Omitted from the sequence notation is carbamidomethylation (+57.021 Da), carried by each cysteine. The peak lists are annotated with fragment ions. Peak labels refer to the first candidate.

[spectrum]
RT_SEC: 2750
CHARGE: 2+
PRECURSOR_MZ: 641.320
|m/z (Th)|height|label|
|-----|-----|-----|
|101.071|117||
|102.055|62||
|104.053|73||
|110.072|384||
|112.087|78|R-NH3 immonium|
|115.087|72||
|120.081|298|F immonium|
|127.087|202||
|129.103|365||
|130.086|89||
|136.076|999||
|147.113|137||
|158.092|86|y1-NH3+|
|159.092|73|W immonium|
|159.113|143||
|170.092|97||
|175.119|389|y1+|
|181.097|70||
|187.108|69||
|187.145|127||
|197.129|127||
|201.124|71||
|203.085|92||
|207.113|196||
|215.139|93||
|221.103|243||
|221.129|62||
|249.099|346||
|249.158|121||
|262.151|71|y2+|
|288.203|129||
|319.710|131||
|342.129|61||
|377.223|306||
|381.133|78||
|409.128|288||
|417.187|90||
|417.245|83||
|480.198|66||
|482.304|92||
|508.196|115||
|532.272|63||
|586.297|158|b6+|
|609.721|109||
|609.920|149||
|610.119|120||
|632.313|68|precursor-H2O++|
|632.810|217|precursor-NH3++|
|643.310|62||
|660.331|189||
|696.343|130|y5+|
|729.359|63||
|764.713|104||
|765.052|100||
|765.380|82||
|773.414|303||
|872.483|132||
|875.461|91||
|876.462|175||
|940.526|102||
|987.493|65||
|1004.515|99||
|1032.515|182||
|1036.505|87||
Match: RLSGGDWFTSR
Estimated confidence: 0.90
Monoisotopic mass: 1280.6262 Da
Matched intensity: 16%
Backbone bonds with an ion: 3 of 10
Protein match: Phosphatase PP2A regulatory subunit A/Splicing factor 3B subunit 1-like HEAT repeat domain-containing protein (DPMN_058194, A0A9D4C1Q3)
Protein's organism: Dreissena polymorpha
Observed mass: 1280.625 Da
Order not shown by the fragments: R1-D6, W7-T9

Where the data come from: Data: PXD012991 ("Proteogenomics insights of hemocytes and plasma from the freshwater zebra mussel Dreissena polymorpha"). The sample was sourced from Dreissena polymorpha. Protein digestion was performed with trypsin. Tandem mass spectra were obtained on Q Exactive.